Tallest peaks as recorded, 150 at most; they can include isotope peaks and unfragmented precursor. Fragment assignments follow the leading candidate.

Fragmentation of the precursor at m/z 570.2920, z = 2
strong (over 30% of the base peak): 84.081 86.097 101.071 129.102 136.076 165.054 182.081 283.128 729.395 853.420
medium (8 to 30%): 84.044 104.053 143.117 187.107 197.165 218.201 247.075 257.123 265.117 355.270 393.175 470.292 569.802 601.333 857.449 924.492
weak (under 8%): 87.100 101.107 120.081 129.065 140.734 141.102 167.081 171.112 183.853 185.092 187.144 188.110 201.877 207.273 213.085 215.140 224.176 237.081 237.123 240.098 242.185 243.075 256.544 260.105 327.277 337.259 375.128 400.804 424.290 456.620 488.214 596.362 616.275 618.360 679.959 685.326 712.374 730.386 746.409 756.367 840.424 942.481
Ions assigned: 182.08: y1 +Y, 283.13: y2 +T, 242.19: b2 +KI, 355.27: b3 +L, 470.29: b4 +D, 601.33: b5 +M, 729.40: b6 +Q, 857.45: b7 +Q, 265.12: y2-H2O, 393.18: y3-H2O, 224.18: b2-H2O, 337.26: b3-H2O, 712.37: b6-NH3, 840.42: b7-NH3, 101.11: a1, 327.28: a3, 247.08: internal DM, 257.12: internal QQ, 260.11: internal MQ, 488.21: internal LDMQ, 84.04: imm. Q-NH3, 84.08: imm. K-NH3, 86.10: imm. L/I, 101.07: imm. Q, 104.05: imm. M, 136.08: imm. Y, 87.10: imm. L/I iso1
Proposed sequence: KILDMQQTY (99%)
Formula: C50H82N12O16S; Calculated monoisotopic mass: 1138.5692 Da; Mass error: +0.2 ppm; Bonds covered: 7 of 8; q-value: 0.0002; From protein: Zinc finger CCCH domain-containing protein 7B (ZC3H7B, Q9UGR2); Taxon: Homo sapiens

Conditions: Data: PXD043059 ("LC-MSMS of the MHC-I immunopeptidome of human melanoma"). Derived from Homo sapiens. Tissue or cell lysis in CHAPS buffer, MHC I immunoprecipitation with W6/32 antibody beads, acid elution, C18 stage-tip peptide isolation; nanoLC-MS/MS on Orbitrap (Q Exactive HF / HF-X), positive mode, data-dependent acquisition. The sample: extract: MHC class I immunoprecipitated peptides. The samples were not digested with a protease.